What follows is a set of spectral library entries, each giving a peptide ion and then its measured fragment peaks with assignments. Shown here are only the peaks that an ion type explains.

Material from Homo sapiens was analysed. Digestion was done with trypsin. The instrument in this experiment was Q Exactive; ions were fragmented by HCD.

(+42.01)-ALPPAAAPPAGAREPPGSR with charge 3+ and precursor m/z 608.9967
(102.055 | 10) immonium E
(158.092 | 3) y1-NH3
(175.119 | 13) y1
(227.139 | 7) b2
(240.134 | 10) int. PAA
(266.150 | 6) int. PPA
(311.171 | 8) int. PAAA
(324.190 | 3) b3
(337.186 | 6) int. PPAA
(408.224 | 7) int. PPAAA
(501.266 | 36) y16^3
(513.276 | 19) y5
(533.617 | 100) y17^3
(547.786 | 4) y11^2
(587.802 | 7) y12-NH3^2
(596.314 | 50) y12^2
(631.832 | 20) y13^2
(667.351 | 40) y14^2
(702.869 | 37) y15^2
(751.395 | 99) y16^2
(799.921 | 25) y17^2
(1174.591 | 3) y12-NH3
Est. probability: 99%

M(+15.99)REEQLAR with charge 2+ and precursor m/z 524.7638
(158.092 | 1) y1-NH3
(175.119 | 7) y1
(229.129 | 2) y2-NH3
(451.244 | 1) y7^2
(487.298 | 2) y4
(492.763 | 100) precursor-CH4SO^2
(515.758 | 2) precursor-H2O^2
(516.248 | 3) precursor-NH3^2
(616.338 | 2) y5
(626.288 | 1) b5-CH4SO
(690.285 | 2) b5
(739.373 | 1) b6-CH4SO
(745.381 | 4) y6
(803.368 | 1) b6
(810.406 | 3) b7-CH4SO
(874.405 | 2) b7
Est. probability: 99%

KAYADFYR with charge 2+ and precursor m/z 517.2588
(101.108 | 6) a1
(120.081 | 1) immonium F
(136.075 | 10) immonium Y
(158.092 | 3) y1-NH3
(175.119 | 12) y1
(182.129 | 5) b2-H2O
(183.113 | 8) b2-NH3
(200.139 | 6) b2
(207.113 | 4) int. AY-CO
(235.108 | 4) int. AY
(283.144 | 2) int. FY-CO
(311.138 | 1) int. FY
(321.155 | 5) y2-NH3
(334.139 | 2) int. ADF
(335.207 | 1) a3
(338.182 | 2) y2
(345.192 | 4) b3-H2O
(346.175 | 2) b3-NH3
(350.134 | 4) int. YAD
(363.203 | 2) b3
(421.170 | 1) int. AYAD
(468.223 | 3) y3-NH3
(485.250 | 33) y3
(497.202 | 1) int. YADF
(508.252 | 2) precursor-H2O^2
(508.745 | 7) precursor-NH3^2
(549.266 | 1) b5
(583.249 | 2) y4-NH3
(600.276 | 15) y4
(654.286 | 2) y5-NH3
(671.313 | 30) y5
(696.333 | 2) b6
(817.349 | 3) y6-NH3
(834.376 | 84) y6
(887.403 | 1) y7-H2O
(888.385 | 2) y7-NH3
(905.413 | 100) y7
Est. probability: 99%

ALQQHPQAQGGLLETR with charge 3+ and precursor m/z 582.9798
(101.071 | 26) immonium Q
(110.071 | 20) immonium H
(157.133 | 100) a2
(175.119 | 9) y1
(185.128 | 23) b2
(198.123 | 2) int. PQ-CO
(200.103 | 3) int. QA
(226.118 | 11) int. PQ
(228.134 | 3) int. GGL
(235.119 | 5) int. HP
(242.150 | 5) int. LQ
(257.124 | 7) int. QQ
(259.140 | 3) y2-NH3
(259.650 | 3) y4^2
(266.124 | 5) int. QH
(276.166 | 34) y2
(297.155 | 4) int. PQA
(313.187 | 5) b3
(394.183 | 19) int. QQH
(402.210 | 4) b7^2
(405.208 | 19) y3
(425.214 | 3) int. PQAQ
(428.237 | 5) y8-H2O^2
(491.236 | 3) int. QQHP
(507.269 | 2) int. LQQH
(518.292 | 32) y4
(550.310 | 6) a5
(576.804 | 5) y11-NH3^2
(578.303 | 8) b5
(585.316 | 20) y11^2
(631.376 | 9) y5
(644.840 | 14) y12-H2O^2
(653.844 | 18) y12^2
(688.400 | 17) y6
(708.869 | 9) y13-H2O^2
(709.363 | 10) y13-NH3^2
(717.878 | 3) y13^2
(718.375 | 3) y13^2 13C
(745.421 | 79) y7
(772.898 | 30) y14-H2O^2
(773.393 | 57) y14-NH3^2
(781.903 | 12) y14^2
(803.414 | 7) b7
(838.445 | 5) y15^2
(846.451 | 3) a8
(873.477 | 19) y8
(874.456 | 13) b8
(927.495 | 3) y9-NH3
(944.514 | 24) y9
(1055.553 | 3) y10-NH3
(1072.571 | 8) y10
(1116.551 | 6) b11
(1152.599 | 12) y11-NH3
(1169.624 | 79) y11
(1306.681 | 6) y12
Est. probability: 99%

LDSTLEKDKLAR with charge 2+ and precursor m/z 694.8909
(112.087 | 2) immonium R-NH3
(161.092 | 3) int. ST-CO
(171.076 | 3) int. ST-H2O
(175.119 | 24) y1
(187.144 | 3) int. TL-CO
(189.087 | 4) int. ST
(201.123 | 9) a2
(215.139 | 3) int. TL
(229.118 | 20) b2
(243.134 | 3) int. LE
(246.156 | 7) y2
(286.103 | 6) int. DST-H2O
(298.139 | 5) b3-H2O
(304.114 | 2) int. DST
(316.150 | 6) b3
(359.240 | 7) y3
(365.731 | 2) y6^2
(399.187 | 23) b4-H2O
(417.197 | 8) b4
(421.247 | 3) y7-H2O^2
(430.253 | 5) y7^2
(486.795 | 16) y8^2
(487.334 | 37) y4
(502.285 | 4) a5
(512.271 | 4) b5-H2O
(528.315 | 4) y9-H2O^2
(530.282 | 3) b5
(537.318 | 20) y9^2
(563.316 | 3) b10-H2O^2
(571.828 | 10) y10-H2O^2
(580.834 | 100) y10^2
(585.336 | 1) y5-NH3
(602.361 | 30) y5
(629.342 | 6) y11-H2O^2
(629.839 | 6) y11-NH3^2
(638.347 | 41) y11^2
(641.311 | 1) b6-H2O
(659.322 | 1) b6
(685.884 | 24) precursor-H2O^2
(713.429 | 3) y6-NH3
(730.455 | 50) y6
(841.487 | 6) y7-H2O
(842.475 | 3) y7-NH3
(859.497 | 73) y7
(902.445 | 10) b8
(972.581 | 37) y8
(1030.544 | 3) b9
(1073.628 | 13) y9
(1143.628 | 3) b10
(1160.659 | 20) y10
(1214.669 | 4) b11
(1275.689 | 7) y11
Est. probability: 99%